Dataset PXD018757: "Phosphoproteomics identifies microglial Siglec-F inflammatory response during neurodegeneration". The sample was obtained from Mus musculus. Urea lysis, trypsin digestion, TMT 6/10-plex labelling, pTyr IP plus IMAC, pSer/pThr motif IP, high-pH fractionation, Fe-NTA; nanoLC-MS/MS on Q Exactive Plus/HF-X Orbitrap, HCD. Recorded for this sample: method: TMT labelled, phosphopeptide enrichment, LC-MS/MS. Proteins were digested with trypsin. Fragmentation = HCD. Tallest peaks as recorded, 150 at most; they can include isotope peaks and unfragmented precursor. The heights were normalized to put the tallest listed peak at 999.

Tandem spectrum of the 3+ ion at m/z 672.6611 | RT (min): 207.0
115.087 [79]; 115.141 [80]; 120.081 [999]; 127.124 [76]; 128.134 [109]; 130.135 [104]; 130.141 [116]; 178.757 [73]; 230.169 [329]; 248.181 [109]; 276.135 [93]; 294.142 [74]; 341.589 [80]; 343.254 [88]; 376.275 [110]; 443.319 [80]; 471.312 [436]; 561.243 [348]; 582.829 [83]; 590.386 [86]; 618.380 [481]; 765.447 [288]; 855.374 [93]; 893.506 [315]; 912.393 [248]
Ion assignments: 561.243 y4, 343.254 b1 +(tmt)-L, 471.312 b2 +Q, 618.380 b3 +F, 765.447 b4 +F, 893.506 b5 +Q, 855.374 y7-98, 912.393 y8-98, 443.319 a2, 590.386 a3, 276.135 int(QF), 120.081 imm(F), 230.169 intact tag, 127.124 reporter ion, 128.134 reporter ion, 130.135 reporter ion, 130.141 reporter ion
Proposed sequence: (tmt)-LQFFQIGPQS(ph)PC(cam)ER (very high)
Modifications: a TMT 6/10/11-plex tag on the N-terminus, phosphorylation on S10 and carbamidomethylation on C12 | Molecular formula: C84[13C]4H136N22[15N]O27PS | Theoretical neutral mass: 2014.9539 Da | Explained intensity: 86% | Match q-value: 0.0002 | Species: Mus musculus | Residues the ladder does not order: I6-S10, P11-R14